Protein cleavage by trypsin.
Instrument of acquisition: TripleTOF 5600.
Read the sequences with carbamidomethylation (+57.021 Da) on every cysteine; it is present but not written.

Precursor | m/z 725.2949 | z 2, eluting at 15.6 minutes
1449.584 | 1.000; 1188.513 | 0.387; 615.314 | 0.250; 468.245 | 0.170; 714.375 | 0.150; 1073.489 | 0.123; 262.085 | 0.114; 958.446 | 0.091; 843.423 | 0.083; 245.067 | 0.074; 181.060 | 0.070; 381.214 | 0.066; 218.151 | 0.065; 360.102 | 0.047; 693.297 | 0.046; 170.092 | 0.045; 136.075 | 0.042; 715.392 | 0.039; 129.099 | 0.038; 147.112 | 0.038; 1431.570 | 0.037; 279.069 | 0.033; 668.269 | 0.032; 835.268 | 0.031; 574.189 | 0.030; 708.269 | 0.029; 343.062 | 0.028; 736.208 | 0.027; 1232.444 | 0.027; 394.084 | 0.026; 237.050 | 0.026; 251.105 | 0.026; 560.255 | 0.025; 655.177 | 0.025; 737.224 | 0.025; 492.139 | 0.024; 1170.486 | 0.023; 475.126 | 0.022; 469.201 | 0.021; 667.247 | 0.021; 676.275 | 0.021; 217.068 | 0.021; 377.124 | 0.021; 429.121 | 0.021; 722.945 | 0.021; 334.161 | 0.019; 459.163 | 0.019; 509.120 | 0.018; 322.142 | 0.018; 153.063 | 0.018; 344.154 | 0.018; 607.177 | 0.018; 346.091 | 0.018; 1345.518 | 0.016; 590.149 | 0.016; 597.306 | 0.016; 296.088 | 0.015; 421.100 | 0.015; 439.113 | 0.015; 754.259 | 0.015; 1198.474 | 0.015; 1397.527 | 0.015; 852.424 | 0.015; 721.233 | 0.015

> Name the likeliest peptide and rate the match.
NM(ox)DDDEVFSYAK (confidence 0.99)

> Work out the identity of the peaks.
y(1) +K 147.112; y(2) +A 218.151; y(3) +Y 381.214; y(4) +S 468.245; y(5) +F 615.314; y(6) +V 714.375; y(7) +E 843.423; y(8) +D 958.446; y(9) +D 1073.489; y(10) +D 1188.513; y(11)^2+ +M(ox) 668.269; b(2) +NM(ox) 262.085; b(4) +DD 492.139; b(5) +D 607.177; b(6) +E 736.208; b(7) +V 835.268; b(10) +FSY 1232.444; y(5)-H2O 597.306; y(10)-H2O 1170.486; b(5)-NH3 590.149; precursor-CH4SO^2+ 693.297; precursor 1449.584; internal SYA 322.142; internal DDE 360.102; imm Y 136.075

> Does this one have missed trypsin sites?
None.